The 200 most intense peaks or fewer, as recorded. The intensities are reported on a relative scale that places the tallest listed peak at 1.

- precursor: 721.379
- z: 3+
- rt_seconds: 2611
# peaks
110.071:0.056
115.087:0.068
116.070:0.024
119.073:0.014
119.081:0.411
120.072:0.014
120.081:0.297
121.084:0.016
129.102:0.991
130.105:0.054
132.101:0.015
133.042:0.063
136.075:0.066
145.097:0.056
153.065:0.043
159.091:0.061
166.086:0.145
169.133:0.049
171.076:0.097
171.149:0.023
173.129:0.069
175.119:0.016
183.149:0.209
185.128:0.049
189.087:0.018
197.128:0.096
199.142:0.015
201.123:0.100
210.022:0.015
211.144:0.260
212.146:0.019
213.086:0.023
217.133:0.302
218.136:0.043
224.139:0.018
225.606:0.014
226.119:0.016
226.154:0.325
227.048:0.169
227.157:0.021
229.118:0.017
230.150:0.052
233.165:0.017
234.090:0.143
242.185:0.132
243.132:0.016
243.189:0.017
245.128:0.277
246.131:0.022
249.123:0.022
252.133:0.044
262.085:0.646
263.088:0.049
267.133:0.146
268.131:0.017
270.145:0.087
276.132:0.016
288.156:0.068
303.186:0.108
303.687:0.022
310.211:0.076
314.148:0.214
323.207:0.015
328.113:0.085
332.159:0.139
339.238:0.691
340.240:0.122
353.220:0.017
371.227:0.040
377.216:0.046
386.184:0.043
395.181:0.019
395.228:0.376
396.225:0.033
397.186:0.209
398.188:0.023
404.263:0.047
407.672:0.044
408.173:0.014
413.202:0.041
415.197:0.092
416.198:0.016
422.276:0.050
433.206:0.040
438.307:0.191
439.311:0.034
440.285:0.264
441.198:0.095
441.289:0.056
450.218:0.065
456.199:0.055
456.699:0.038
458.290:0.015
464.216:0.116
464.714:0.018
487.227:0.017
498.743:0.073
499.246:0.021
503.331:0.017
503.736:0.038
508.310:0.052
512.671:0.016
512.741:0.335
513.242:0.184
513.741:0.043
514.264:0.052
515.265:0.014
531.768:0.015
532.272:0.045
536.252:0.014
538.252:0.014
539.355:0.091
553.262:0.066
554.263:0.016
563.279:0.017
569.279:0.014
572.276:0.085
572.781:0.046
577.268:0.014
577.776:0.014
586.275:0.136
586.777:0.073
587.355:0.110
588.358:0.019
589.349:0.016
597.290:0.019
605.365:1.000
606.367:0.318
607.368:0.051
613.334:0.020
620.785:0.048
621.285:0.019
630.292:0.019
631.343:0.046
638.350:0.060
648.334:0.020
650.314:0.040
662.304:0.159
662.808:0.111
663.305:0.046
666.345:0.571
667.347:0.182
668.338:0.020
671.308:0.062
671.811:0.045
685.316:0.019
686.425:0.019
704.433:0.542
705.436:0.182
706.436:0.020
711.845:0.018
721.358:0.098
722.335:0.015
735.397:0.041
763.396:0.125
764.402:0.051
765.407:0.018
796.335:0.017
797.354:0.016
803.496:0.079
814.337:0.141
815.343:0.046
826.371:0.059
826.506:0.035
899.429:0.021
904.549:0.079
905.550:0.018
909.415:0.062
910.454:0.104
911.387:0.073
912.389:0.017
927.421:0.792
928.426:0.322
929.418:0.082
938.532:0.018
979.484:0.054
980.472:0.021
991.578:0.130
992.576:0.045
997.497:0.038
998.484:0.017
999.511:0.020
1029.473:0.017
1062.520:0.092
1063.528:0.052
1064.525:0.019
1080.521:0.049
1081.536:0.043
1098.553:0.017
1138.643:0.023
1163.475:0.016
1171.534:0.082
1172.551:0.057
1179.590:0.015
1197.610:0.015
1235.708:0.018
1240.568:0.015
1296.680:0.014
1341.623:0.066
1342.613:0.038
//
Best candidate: TC(cam)PKPDDLPFSTVVPLKTF
P(correct): 99%
Molecular formula: C100H156N22O29S
Backbone bonds with an ion: 14 of 18
Taxon: Homo sapiens
Interpreted peaks: 605.365 -> y5, 927.421 -> b8, 339.238 -> int. PLK, 262.085 -> b2, 666.345 -> int. PKPDDL, 704.433 -> y6, 395.228 -> y3, 512.741 -> b9^2, 928.426 -> b8 iso1, 606.367 -> y5 iso1, 120.081 -> imm(F), 440.285 -> int. PLKT, 314.148 -> int. PFS-H2O, 438.307 -> int. VPLK, 513.242 -> b9^2 iso1, 667.347 -> int. PKPDDL iso1, 705.436 -> y6 iso1, 267.133 -> y2, 166.086 -> y1, 234.090 -> a2, 814.337 -> b7, 332.159 -> int. PFS, 586.275 -> b10^2, 991.578 -> y9, 340.240 -> int. PLK iso1, 464.216 -> b8^2, 587.355 -> y5-H2O, 303.186 -> y5^2, 441.198 -> int. PDDL, 270.145 -> int. STV-H2O, 328.113 -> int. PDD, 1171.534 -> b10, 904.549 -> y8, 803.496 -> y7, 310.211 -> int. VPL, 586.777 -> b10^2 iso1, 288.156 -> int. STV, 553.262 -> int. PKPDD, 1341.623 -> b12-H2O, 133.042 -> imm(C(cam)), 671.308 -> b12-H2O^2, 909.415 -> b8-H2O, 441.289 -> int. PLKT iso1, 508.310 -> y4, 607.368 -> y5 iso2, 263.088 -> b2 iso1, 620.785 -> b11-H2O^2, 631.343 -> int. PFSTVV, 815.343 -> b7 iso1, 377.216 -> y3-H2O, 992.576 -> y9 iso1, 532.272 -> int. PFSTV, 671.811 -> b12-H2O^2 iso1, 407.672 -> b7^2, 513.741 -> b9^2 iso2, 386.184 -> int. C(cam)PK, 433.206 -> int. PFST, 503.736 -> b9-H2O^2, 439.311 -> int. VPLK iso1, 1138.643 -> y10, 249.123 -> y2-H2O, 303.687 -> y5^2 iso1, 899.429 -> a8, 706.436 -> y6 iso2, 686.425 -> y6-H2O, 588.358 -> y5-H2O iso1, 621.285 -> b11-H2O^2 iso1, 685.316 -> int. PDDLPF, 464.714 -> b8^2 iso1, 1235.708 -> y11, 905.550 -> y8 iso1, 487.227 -> b4, 796.335 -> b7-H2O, 554.263 -> int. PKPDD iso1, 121.084 -> imm(F) iso1, 1240.568 -> b11-H2O, 323.207 -> int. PKP, 577.268 -> b10-H2O^2, 538.252 -> int. PDDLP, 408.173 -> b7^2 iso1

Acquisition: Sampled organism(s): Homo sapiens. Recorded for this sample: material: urine; clinical group: healthy; extract: protein fraction (ultrafiltration retentate, digested); fraction: fraction 6; method: LC-MS/MS, Q Exactive. Ion dissociation was performed by HCD.